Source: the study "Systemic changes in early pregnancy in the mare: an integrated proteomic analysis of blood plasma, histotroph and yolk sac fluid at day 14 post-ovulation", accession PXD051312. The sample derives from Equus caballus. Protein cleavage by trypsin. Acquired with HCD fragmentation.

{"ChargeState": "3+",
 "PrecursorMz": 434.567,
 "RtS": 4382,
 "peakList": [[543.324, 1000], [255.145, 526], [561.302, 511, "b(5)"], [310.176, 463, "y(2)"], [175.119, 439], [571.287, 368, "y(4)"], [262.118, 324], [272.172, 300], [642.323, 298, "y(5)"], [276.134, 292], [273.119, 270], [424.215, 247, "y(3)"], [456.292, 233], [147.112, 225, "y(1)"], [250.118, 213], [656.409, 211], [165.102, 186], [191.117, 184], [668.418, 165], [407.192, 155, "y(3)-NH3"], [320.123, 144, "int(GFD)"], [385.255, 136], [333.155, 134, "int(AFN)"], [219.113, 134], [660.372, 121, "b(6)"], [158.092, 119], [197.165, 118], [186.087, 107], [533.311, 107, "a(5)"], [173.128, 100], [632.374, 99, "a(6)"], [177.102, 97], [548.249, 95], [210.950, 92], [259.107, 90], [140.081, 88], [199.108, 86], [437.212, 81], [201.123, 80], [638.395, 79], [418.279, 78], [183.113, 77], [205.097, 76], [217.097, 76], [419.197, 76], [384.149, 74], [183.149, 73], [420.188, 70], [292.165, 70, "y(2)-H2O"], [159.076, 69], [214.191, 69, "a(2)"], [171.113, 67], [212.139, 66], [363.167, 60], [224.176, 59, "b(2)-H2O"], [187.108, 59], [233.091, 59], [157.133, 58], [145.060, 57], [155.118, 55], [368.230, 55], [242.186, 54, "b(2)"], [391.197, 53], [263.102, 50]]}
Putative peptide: KIGFDVAFNYK
How sure: 99%
Also possible: n/a
Monoisotopic mass: 1300.6816 Da
Explained intensity: 30%
Backbone bonds with an ion: 7 of 10
Organism: Equus caballus
Precursor neutral mass: 1300.679 Da